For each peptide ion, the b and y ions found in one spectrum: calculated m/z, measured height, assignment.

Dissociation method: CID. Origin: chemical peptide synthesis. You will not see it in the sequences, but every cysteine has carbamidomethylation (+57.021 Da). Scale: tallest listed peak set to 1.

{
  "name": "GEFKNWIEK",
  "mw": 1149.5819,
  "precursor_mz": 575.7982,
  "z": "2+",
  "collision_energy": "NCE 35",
  "peak_list": [[187.071,0.020,"b2+"],[276.155,0.160,"y2+"],[334.140,0.020,"b3+"],[389.239,0.040,"y3+"],[409.232,0.050,"y6++"],[462.235,0.020,"b4+"],[482.766,1.000,"y7++"],[547.287,0.660,"y8++"],[689.362,0.340,"y5+"],[762.357,0.040,"b6+"],[817.457,0.110,"y6+"],[875.441,0.090,"b7+"],[964.525,0.090,"y7+"],[1004.484,0.080,"b8+"]]
}

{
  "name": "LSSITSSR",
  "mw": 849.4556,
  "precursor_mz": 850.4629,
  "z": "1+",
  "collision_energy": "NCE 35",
  "peak_list": [[349.183,0.475,"y3+"],[450.231,0.485,"y4+"],[502.287,0.485,"b5+"],[563.315,0.646,"y5+"],[589.319,0.404,"b6+"],[650.347,1.000,"y6+"],[676.351,0.333,"b7+"],[737.379,0.263,"y7+"]]
}

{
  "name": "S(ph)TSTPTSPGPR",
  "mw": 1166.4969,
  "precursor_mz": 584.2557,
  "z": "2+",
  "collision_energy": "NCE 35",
  "peak_list": [[175.119,0.030,"y1+"],[269.053,0.120,"b2+"],[356.085,0.040,"b3+"],[406.717,0.020,"y8++"],[426.246,0.260,"y4+"],[450.233,0.050,"y9++"],[457.133,0.160,"b4+"],[500.757,0.020,"y10++"],[513.278,0.450,"y5+"],[554.186,0.100,"b5+"],[614.326,0.040,"y6+"],[655.233,0.030,"b6+"],[711.378,1.000,"y7+"],[742.266,0.070,"b7+"],[812.426,0.180,"y8+"],[839.318,0.020,"b8+"],[896.340,0.220,"b9+"],[899.458,0.070,"y9+"],[993.392,0.020,"b10+"]]
}

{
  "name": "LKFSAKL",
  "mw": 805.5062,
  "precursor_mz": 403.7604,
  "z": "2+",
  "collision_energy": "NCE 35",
  "peak_list": [[132.102,0.040,"y1+"],[242.186,0.250,"b2+"],[260.197,0.030,"y2+"],[331.234,0.020,"y3+"],[338.213,0.110,"b6++"],[347.218,0.250,"y6++"],[389.255,0.090,"b3+"],[418.266,0.080,"y4+"],[476.287,0.010,"b4+"],[547.324,0.180,"b5+"],[565.334,1.000,"y5+"],[675.419,0.120,"b6+"],[693.429,0.100,"y6+"]]
}

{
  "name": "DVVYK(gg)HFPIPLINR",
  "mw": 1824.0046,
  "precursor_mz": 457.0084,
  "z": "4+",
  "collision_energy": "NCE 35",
  "peak_list": [[201.627,0.040,"y3++"],[215.103,0.180,"b2+"],[289.162,0.210,"y2+"],[306.695,1.000,"y5++"],[314.171,0.050,"b3+"],[402.246,0.810,"y3+"],[405.217,0.190,"b9+++"],[411.763,0.010,"y7++"],[428.719,0.220,"b6++"],[437.568,0.690,"b10+++"],[475.263,0.090,"b11+++"],[504.621,0.080,"y11+++"],[512.957,0.040,"b12+++"],[515.330,0.210,"y4+"],[537.644,0.940,"y12+++"],[550.780,0.040,"b8++"],[570.667,0.020,"y13+++"],[607.322,0.760,"b9++"],[612.383,0.310,"y5+"],[655.848,0.360,"b10++"],[712.390,0.450,"b11++"]]
}

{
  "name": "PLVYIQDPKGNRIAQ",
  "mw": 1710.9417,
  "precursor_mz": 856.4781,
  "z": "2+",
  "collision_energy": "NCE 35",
  "peak_list": [[310.213,0.060,"b3+"],[442.259,0.010,"y8++"],[473.276,0.110,"b4+"],[487.299,0.030,"y4+"],[586.360,0.090,"b5+"],[601.342,0.020,"y5+"],[613.332,0.010,"b11++"],[620.344,0.030,"y11++"],[658.363,0.080,"y6+"],[691.383,0.030,"b12++"],[701.875,0.140,"y12++"],[714.419,0.060,"b6+"],[747.925,0.070,"b13++"],[751.410,0.130,"y13++"],[783.444,0.270,"b14++"],[786.458,0.020,"y7+"],[807.952,0.040,"y14++"],[829.445,0.590,"b7+"],[883.511,1.000,"y8+"],[998.538,0.120,"y9+"],[1054.593,0.030,"b9+"],[1126.596,0.170,"y10+"],[1225.658,0.010,"b11+"],[1239.680,0.090,"y11+"],[1402.744,0.080,"y12+"],[1565.880,0.010,"b14+"]]
}

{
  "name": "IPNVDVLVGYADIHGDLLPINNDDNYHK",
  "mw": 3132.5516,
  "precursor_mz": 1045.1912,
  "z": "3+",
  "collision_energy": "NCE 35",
  "peak_list": [[325.187,0.030,"b3+"],[396.170,0.040,"y6++"],[424.255,0.040,"b4+"],[447.235,0.040,"y3+"],[510.212,0.030,"y8++"],[539.282,0.120,"b5+"],[561.278,0.070,"y4+"],[566.755,0.020,"y9++"],[615.281,0.140,"y10++"],[638.351,0.160,"b6+"],[671.823,0.050,"y11++"],[676.305,0.090,"y5+"],[728.365,0.080,"y12++"],[751.435,0.080,"b7+"],[753.901,0.060,"b14++"],[782.412,0.100,"b15++"],[785.878,0.050,"y13++"],[791.332,0.030,"y6+"],[814.389,0.080,"y14++"],[839.925,0.300,"b16++"],[850.503,0.180,"b8+"],[882.919,0.230,"y15++"],[896.467,0.330,"b17++"],[905.375,0.090,"y7+"],[907.525,0.140,"b9+"],[939.461,0.500,"y16++"],[953.009,0.380,"b18++"],[996.974,0.210,"y17++"],[1001.536,0.180,"b19++"],[1019.418,0.140,"y8+"],[1032.493,0.160,"y18++"],[1058.078,0.020,"b20++"],[1070.588,0.100,"b10+"],[1114.024,0.130,"y19++"],[1115.099,0.090,"b21++"],[1132.502,0.090,"y9+"],[1141.625,0.110,"b11+"],[1142.535,0.670,"y20++"],[1172.121,0.040,"b22++"],[1192.069,0.290,"y21++"],[1229.555,1.000,"y10+"],[1248.611,0.460,"y22++"],[1256.652,0.250,"b12+"],[1287.148,0.090,"b24++"],[1298.146,0.170,"y23++"],[1342.639,0.110,"y11+"],[1344.169,0.110,"b25++"],[1355.659,0.430,"y24++"],[1369.736,0.040,"b13+"],[1405.193,0.110,"y25++"],[1425.701,0.020,"b26++"],[1455.723,0.140,"y12+"],[1462.215,0.120,"y26++"],[1494.230,0.060,"b27++"],[1506.795,0.030,"b14+"],[1510.741,0.030,"y27++"],[1563.817,0.040,"b15+"],[1570.750,0.070,"y13+"],[1627.771,0.070,"y14+"],[1678.844,0.030,"b16+"],[1764.830,0.030,"y15+"],[1791.928,0.040,"b17+"],[1877.914,0.010,"y16+"],[1905.012,0.060,"b18+"]]
}

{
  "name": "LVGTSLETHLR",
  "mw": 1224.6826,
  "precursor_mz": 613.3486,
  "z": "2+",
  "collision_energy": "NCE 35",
  "peak_list": [[175.119,0.030,"y1+"],[213.160,0.110,"b2+"],[270.181,0.040,"b3+"],[288.203,0.100,"y2+"],[328.180,0.020,"y5++"],[371.229,0.060,"b4+"],[384.722,0.020,"y6++"],[425.262,0.140,"y3+"],[428.238,0.120,"y7++"],[458.261,0.040,"b5+"],[469.751,0.030,"b9++"],[478.762,0.160,"y8++"],[507.272,1.000,"y9++"],[526.310,0.370,"y4+"],[556.807,0.270,"y10++"],[571.345,0.080,"b6+"],[655.352,0.360,"y5+"],[700.388,0.040,"b7+"],[768.436,0.300,"y6+"],[801.435,0.040,"b8+"],[855.468,0.430,"y7+"],[938.494,0.090,"b9+"],[956.516,0.070,"y8+"],[1013.537,0.760,"y9+"],[1051.578,0.170,"b10+"],[1112.606,0.010,"y10+"]]
}

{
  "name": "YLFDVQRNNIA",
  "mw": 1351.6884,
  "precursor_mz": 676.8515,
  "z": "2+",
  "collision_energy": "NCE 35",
  "peak_list": [[277.155,0.030,"b2+"],[424.223,0.010,"b3+"],[539.250,0.070,"b4+"],[575.786,0.360,"b9++"],[587.326,0.060,"y5+"],[632.328,1.000,"b10++"],[638.318,0.040,"b5+"],[715.385,0.080,"y6+"],[766.377,0.030,"b6+"],[814.453,0.030,"y7+"],[922.478,0.040,"b7+"],[929.480,0.040,"y8+"],[1036.521,0.020,"b8+"],[1076.548,0.060,"y9+"],[1150.564,0.050,"b9+"]]
}

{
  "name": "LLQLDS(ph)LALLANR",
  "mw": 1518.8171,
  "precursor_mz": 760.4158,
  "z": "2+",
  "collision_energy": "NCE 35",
  "peak_list": [[227.175,0.030,"b2+"],[289.162,0.230,"y2+"],[355.234,0.180,"b3+"],[360.199,0.880,"y3+"],[468.318,0.080,"b4+"],[469.247,0.020,"y8++"],[473.283,1.000,"y4+"],[583.345,0.170,"b5+"],[586.367,0.670,"y5+"],[647.332,0.440,"y11++"],[657.404,0.440,"y6+"],[703.874,0.190,"y12++"],[750.343,0.370,"b6+"],[770.488,0.060,"y7+"],[863.427,0.050,"b7+"],[934.465,0.120,"b8+"],[937.487,0.160,"y8+"],[1047.549,0.210,"b9+"],[1052.514,0.170,"y9+"],[1160.633,0.270,"b10+"],[1165.598,0.220,"y10+"],[1231.670,0.200,"b11+"],[1293.656,0.030,"y11+"],[1345.713,0.050,"b12+"]]
}

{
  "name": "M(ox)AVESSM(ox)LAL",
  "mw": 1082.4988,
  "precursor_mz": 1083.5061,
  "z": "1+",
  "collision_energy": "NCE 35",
  "peak_list": [[447.191,0.020,"b4+"],[463.258,0.010,"y4+"],[534.223,0.040,"b5+"],[550.291,0.020,"y5+"],[637.323,0.070,"y6+"],[766.365,0.120,"y7+"],[768.290,0.130,"b7+"],[865.434,0.070,"y8+"],[881.374,0.460,"b8+"],[936.471,0.030,"y9+"],[952.411,1.000,"b9+"]]
}

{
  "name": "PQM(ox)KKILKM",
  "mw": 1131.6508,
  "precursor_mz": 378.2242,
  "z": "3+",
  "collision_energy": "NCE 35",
  "peak_list": [[150.058,0.163,"y1+"],[226.119,0.209,"b2+"],[278.153,0.047,"y2+"],[315.176,0.209,"b5++"],[316.712,0.140,"y5++"],[371.718,0.233,"b6++"],[373.154,0.047,"b3+"],[391.237,0.047,"y3+"],[428.260,0.093,"b7++"],[454.277,0.186,"y7++"],[492.307,0.907,"b8++"],[501.249,1.000,"b4+"],[504.321,0.140,"y4+"],[518.306,0.186,"y8++"],[632.416,0.023,"y5+"],[742.428,0.023,"b6+"],[855.512,0.047,"b7+"]]
}

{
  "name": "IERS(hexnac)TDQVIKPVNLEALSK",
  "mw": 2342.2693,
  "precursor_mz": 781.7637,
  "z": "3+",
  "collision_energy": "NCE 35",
  "peak_list": [[234.145,0.030,"y2+"],[347.229,0.020,"y3+"],[399.235,0.010,"b3+"],[418.266,0.080,"y4+"],[485.782,0.070,"y9++"],[547.309,0.030,"y5+"],[549.830,0.140,"y10++"],[606.372,0.030,"y11++"],[623.320,0.010,"b9++"],[655.906,0.020,"y12++"],[660.393,0.030,"y6+"],[687.367,0.010,"b10++"],[689.346,0.020,"b4+"],[719.935,0.360,"y13++"],[735.894,0.040,"b11++"],[774.436,0.050,"y7+"],[842.449,0.030,"b13++"],[873.504,0.040,"y8+"],[898.991,0.070,"b14++"],[905.421,0.290,"b6+"],[963.513,0.070,"b15++"],[970.557,1.000,"y9+"],[973.028,0.290,"y16++"],[999.031,0.060,"b16++"],[1033.480,0.060,"b7+"],[1051.079,0.020,"y17++"],[1055.573,0.040,"b17++"],[1098.652,0.200,"y10+"],[1132.548,0.160,"b8+"],[1211.736,0.070,"y11+"],[1245.632,0.280,"b9+"],[1373.727,0.050,"b10+"]]
}

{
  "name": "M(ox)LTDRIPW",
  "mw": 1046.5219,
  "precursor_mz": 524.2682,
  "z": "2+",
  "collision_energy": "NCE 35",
  "peak_list": [[205.097,0.040,"y1+"],[261.127,0.210,"b2+"],[302.150,1.000,"y2+"],[362.174,0.030,"b3+"],[373.697,0.060,"b6++"],[394.208,0.100,"y6++"],[415.234,0.060,"y3+"],[422.223,0.270,"b7++"],[477.201,0.030,"b4+"],[571.335,0.020,"y4+"],[633.302,0.030,"b5+"],[686.362,0.070,"y5+"],[746.387,1.000,"b6+"],[787.410,0.200,"y6+"]]
}